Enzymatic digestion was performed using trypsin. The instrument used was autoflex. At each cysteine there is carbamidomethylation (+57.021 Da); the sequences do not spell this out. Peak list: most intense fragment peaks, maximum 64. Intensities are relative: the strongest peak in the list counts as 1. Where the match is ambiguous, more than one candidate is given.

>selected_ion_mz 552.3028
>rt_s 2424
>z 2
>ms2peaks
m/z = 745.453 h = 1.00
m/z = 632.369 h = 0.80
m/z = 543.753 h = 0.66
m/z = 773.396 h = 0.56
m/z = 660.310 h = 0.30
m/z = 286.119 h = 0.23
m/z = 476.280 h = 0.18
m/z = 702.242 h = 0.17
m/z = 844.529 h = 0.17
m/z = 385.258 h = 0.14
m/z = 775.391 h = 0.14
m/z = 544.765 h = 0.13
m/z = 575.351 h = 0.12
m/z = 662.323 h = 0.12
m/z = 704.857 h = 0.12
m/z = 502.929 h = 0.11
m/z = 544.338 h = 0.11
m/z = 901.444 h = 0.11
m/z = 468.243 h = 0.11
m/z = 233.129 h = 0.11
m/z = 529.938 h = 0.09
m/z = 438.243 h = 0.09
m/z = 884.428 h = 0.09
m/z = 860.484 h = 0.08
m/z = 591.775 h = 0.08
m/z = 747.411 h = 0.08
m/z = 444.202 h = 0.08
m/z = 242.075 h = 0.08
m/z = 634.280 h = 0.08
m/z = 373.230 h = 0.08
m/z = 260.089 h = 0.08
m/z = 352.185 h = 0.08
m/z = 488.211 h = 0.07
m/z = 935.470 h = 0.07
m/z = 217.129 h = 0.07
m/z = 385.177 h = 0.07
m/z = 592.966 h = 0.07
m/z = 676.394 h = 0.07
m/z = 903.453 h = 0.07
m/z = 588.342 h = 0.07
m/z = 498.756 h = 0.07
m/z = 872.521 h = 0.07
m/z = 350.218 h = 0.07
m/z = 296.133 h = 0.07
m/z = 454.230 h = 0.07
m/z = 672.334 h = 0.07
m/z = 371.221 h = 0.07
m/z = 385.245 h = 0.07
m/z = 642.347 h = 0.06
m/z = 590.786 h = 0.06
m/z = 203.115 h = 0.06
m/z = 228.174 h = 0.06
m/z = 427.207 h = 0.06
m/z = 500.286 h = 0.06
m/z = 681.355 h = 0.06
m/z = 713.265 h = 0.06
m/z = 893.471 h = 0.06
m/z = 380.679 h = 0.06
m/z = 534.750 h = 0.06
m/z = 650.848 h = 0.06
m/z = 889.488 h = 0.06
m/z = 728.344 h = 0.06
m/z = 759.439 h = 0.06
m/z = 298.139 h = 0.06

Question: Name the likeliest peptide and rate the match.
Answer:
  DGSVLGVTVTR (0.99)

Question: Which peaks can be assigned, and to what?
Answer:
  242.075 b3-H2O
  260.089 b3
  373.230 y7^2
  454.230 b5-H2O
  476.280 y4
  575.351 y5
  632.369 y6
  745.453 y7
  844.529 y8

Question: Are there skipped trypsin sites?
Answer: No missed sites.

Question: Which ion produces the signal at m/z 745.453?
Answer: Peak at m/z 745.453, assigned y7: the last 7 residues (LGVTVTR), charge 1+.